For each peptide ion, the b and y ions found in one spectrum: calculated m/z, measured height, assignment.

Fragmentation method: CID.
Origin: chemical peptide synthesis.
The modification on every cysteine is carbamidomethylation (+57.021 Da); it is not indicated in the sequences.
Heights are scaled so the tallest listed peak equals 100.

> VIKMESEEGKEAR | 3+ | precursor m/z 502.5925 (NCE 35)
175.119, 3.0 <y1>
188.103, 1.0 <y3^2+>
213.160, 2.0 <b2>
246.156, 26.0 <y2>
252.150, 1.0 <y4^2+>
280.661, 13.0 <y5^2+>
341.255, 4.0 <b3>
345.182, 7.0 <y6^2+>
375.199, 13.0 <y3>
409.210, 1.0 <b7^2+>
409.704, 1.0 <y7^2+>
453.220, 19.0 <y8^2+>
472.295, 4.0 <b4>
473.731, 3.0 <b8^2+>
517.741, 10.0 <y9^2+>
560.315, 12.0 <y5>
566.289, 4.0 <b10^2+>
583.261, 53.0 <y10^2+>
601.338, 5.0 <b5>
630.811, 9.0 <b11^2+>
647.309, 4.0 <y11^2+>
688.370, 3.0 <b6>
689.358, 100.0 <y6>
703.851, 1.0 <y12^2+>
817.412, 4.0 <b7>
818.400, 4.0 <y7>
905.432, 6.0 <y8>
946.455, 4.0 <b8>
1003.477, 1.0 <b9>
1034.475, 5.0 <y9>
1165.515, 2.0 <y10>

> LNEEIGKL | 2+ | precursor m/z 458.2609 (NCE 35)
132.102, 10.5 <y1>
228.134, 64.0 <b2>
260.197, 12.8 <y2>
317.218, 74.4 <y3>
344.697, 16.3 <y6^2+>
357.177, 32.6 <b3>
392.714, 58.2 <b7^2+>
401.719, 45.3 <y7^2+>
430.302, 54.6 <y4>
486.219, 29.1 <b4>
559.345, 31.4 <y5>
599.304, 46.5 <b5>
656.325, 16.3 <b6>
688.388, 100.0 <y6>
784.420, 69.8 <b7>
802.430, 27.9 <y7>

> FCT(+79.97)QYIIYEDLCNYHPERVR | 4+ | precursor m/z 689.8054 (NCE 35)
265.152, 2.0 <y6^3+>
280.169, 2.0 <y4^2+>
308.106, 2.0 <b2>
328.696, 4.0 <y5^2+>
397.225, 3.0 <y6^2+>
410.865, 2.0 <y9^3+>
430.288, 1.0 <y3>
448.559, 3.0 <y10^3+>
478.757, 3.0 <y7^2+>
486.902, 4.0 <y11^3+>
489.120, 3.0 <b3>
529.916, 6.0 <y12^3+>
535.778, 5.0 <y8^2+>
559.331, 3.0 <y4>
584.270, 84.0 <y13^3+>
615.793, 30.0 <y9^2+>
617.179, 28.0 <b4>
621.965, 41.0 <y14^3+>
656.384, 3.0 <y5>
659.660, 6.0 <y15^3+>
672.336, 26.0 <y10^2+>
714.014, 3.0 <y16^3+>
729.849, 44.0 <y11^2+>
756.700, 3.0 <y17^3+>
780.242, 27.0 <b5>
794.370, 100.0 <y12^2+>
817.038, 8.0 <y18^3+>
828.345, 1.0 <b18^3+>
861.367, 1.0 <b19^3+>
870.382, 2.0 <y19^3+>
875.902, 98.0 <y13^2+>
893.326, 34.0 <b6>
932.444, 27.0 <y14^2+>
956.506, 1.0 <y7>
988.986, 1.0 <y15^2+>
1006.410, 25.0 <b7>
1050.915, 1.0 <b15^2+>
1070.549, 2.0 <y8>
1169.474, 2.0 <b8>
1413.543, 1.0 <b10>

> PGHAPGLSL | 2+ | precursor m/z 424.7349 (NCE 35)
132.102, 8.0 <y1>
155.081, 1.0 <b2>
219.134, 46.0 <y2>
259.130, 2.0 <b6^2+>
292.140, 10.0 <b3>
315.672, 15.0 <b7^2+>
332.218, 5.0 <y3>
347.698, 2.0 <y7^2+>
359.188, 88.0 <b8^2+>
363.178, 84.0 <b4>
376.208, 2.0 <y8^2+>
389.239, 5.0 <y4>
460.230, 5.0 <b5>
486.292, 100.0 <y5>
517.252, 4.0 <b6>
557.329, 13.0 <y6>
630.336, 73.0 <b7>
717.368, 24.0 <b8>
751.410, 3.0 <y8>

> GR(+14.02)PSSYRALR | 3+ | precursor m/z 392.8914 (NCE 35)
114.576, 2.0 <b2^2+>
175.119, 13.0 <y1>
180.124, 1.0 <y3^2+>
228.146, 5.0 <b2>
250.135, 9.0 <b5^2+>
258.174, 1.0 <y4^2+>
288.203, 6.0 <y2>
325.198, 2.0 <b3>
331.666, 6.0 <b6^2+>
339.706, 4.0 <y5^2+>
359.240, 23.0 <y3>
383.222, 20.0 <y6^2+>
409.717, 16.0 <b7^2+>
412.230, 4.0 <b4>
426.738, 6.0 <y7^2+>
445.236, 12.0 <b8^2+>
475.264, 100.0 <y8^2+>
499.262, 16.0 <b5>
501.778, 29.0 <b9^2+>
515.341, 3.0 <y4>
662.326, 6.0 <b6>

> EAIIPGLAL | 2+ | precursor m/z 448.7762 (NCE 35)
132.102, 4.0 <y1>
203.139, 10.0 <y2>
314.171, 5.0 <b3>
373.245, 2.0 <y4>
427.255, 52.0 <b4>
470.297, 100.0 <y5>
524.308, 1.0 <b5>
583.381, 3.0 <y6>
694.413, 25.0 <b7>
765.451, 36.0 <b8>
767.503, 2.0 <y8>

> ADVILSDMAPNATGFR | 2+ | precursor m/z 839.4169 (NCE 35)
286.140, 1.0 <b3>
379.209, 5.0 <y3>
399.224, 4.0 <b4>
480.257, 5.0 <y4>
512.308, 6.0 <b5>
551.294, 2.0 <y5>
583.767, 2.0 <y11^2+>
599.340, 3.0 <b6>
640.309, 1.0 <y12^2+>
665.337, 2.0 <y6>
696.851, 6.0 <y13^2+>
714.367, 8.0 <b7>
746.385, 1.0 <y14^2+>
762.389, 100.0 <y7>
803.898, 5.0 <y15^2+>
833.426, 20.0 <y8>
845.407, 3.0 <b8>
916.444, 59.0 <b9>
964.467, 12.0 <y9>
1079.494, 12.0 <y10>
1127.540, 1.0 <b11>
1166.526, 26.0 <y11>
1198.577, 5.0 <b12>
1279.610, 10.0 <y12>
1299.625, 5.0 <b13>
1503.715, 3.0 <b15>

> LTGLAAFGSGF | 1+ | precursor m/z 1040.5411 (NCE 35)
367.161, 9.0 <y4>
456.282, 4.0 <b5>
514.230, 35.0 <y5>
527.319, 28.0 <b6>
585.267, 29.0 <y6>
656.304, 100.0 <y7>
674.387, 41.0 <b7>
731.409, 34.0 <b8>
769.388, 6.0 <y8>
818.441, 29.0 <b9>
826.409, 100.0 <y9>
875.462, 46.0 <b10>
927.457, 9.0 <y10>